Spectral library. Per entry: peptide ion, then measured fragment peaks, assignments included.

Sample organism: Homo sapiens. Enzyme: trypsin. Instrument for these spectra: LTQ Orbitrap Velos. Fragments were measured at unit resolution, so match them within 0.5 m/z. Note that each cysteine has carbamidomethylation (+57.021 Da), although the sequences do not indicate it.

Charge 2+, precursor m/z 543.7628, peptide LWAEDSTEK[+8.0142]
• (185.09 17)
• (187.13 54)
• (227.12 19)
• (242.11 11)
• (254.13 13)
• (255.12 22)
• (272.15 136) a2
• (300.12 310) b2
• (301.15 34)
• (313.16 47)
• (314.24 13)
• (371.19 51) b3
• (388.20 20)
• (389.27 15)
• (442.32 131)
• (443.22 25)
• (451.25 180)
• (472.25 38)
• (487.36 88) y8(2+)
• (497.27 215)
• (500.38 54) b4
• (525.51 76)
• (526.31 58)
• (534.11 197)
• (534.94 192)
• (587.28 53)
• (589.27 86)
• (590.33 37)
• (615.28 20) b5
• (626.31 78)
• (627.37 24)
• (638.53 29)
• (658.40 21)
• (693.62 36)
• (694.37 20)
• (700.71 21)
• (702.48 37)
• (715.44 16)
• (716.33 107) y6
• (717.33 29) y6 isotope
• (769.42 15)
• (772.42 16)
• (773.36 136)
• (774.37 51)
• (775.48 11)
• (786.37 55) b7-NH3
• (787.35 1000) y7
• (788.33 278) y7 isotope
• (839.29 12)
• (843.42 35)
• (844.43 33)
• (845.46 12)
• (901.48 28)
• (902.44 16)
• (956.49 37) y8-NH3
• (957.54 15) y8-NH3 isotope
• (973.41 43) y8
• (974.43 17) y8 isotope
Probability: 0.99

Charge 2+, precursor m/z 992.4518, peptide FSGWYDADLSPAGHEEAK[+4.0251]
• (450.17 88) a4
• (478.20 69) b4
• (480.26 45) y4
• (591.32 41)
• (613.28 45) a5
• (617.33 50) y5
• (641.28 69) b5
• (674.33 122) y6
• (692.36 41)
• (710.32 47)
• (738.19 55) b6-H2O
• (745.29 57) y7
• (754.05 65) y14(2+)
• (756.27 116) b6
• (809.33 57) b7-H2O
• (824.41 80) y8-H2O
• (827.32 66) b7
• (841.39 61)
• (842.42 1000) y8
• (843.40 341) y8 isotope
• (844.44 60)
• (847.04 105) y15(2+)
• (875.56 254) y16(2+)
• (911.44 63) y9-H2O
• (919.06 106) y17(2+)
• (924.21 73) b8-H2O
• (929.45 702) y9
• (930.42 262) y9 isotope
• (942.34 179) b8
• (943.35 107) b8 isotope
• (974.66 250)
• (975.53 207)
• (983.63 135) p-H2O(2+)
• (984.60 79)
• (1037.33 61) b9-H2O
• (1042.52 483) y10
• (1043.53 207) y10 isotope
• (1044.53 45)
• (1055.44 127) b9
• (1056.43 79) b9 isotope
• (1094.49 45)
• (1106.39 39)
• (1124.40 105) b10-H2O
• (1125.41 49) b10-H2O isotope
• (1142.45 156) b10
• (1143.45 77) b10 isotope
• (1157.55 277) y11
• (1158.55 167) y11 isotope
• (1159.59 43)
• (1228.58 345) y12
• (1229.56 218) y12 isotope
• (1230.55 42)
• (1325.62 41) y13-H2O
• (1343.61 331) y13
• (1344.58 197) y13 isotope
• (1345.58 52)
• (1504.62 56) b14
• (1505.67 56) b14 isotope
• (1506.65 224) y14
• (1507.66 146) y14 isotope
• (1508.62 41)
• (1740.66 38)
• (1762.68 61) b16
• (1763.67 66) b16 isotope
Probability: 0.99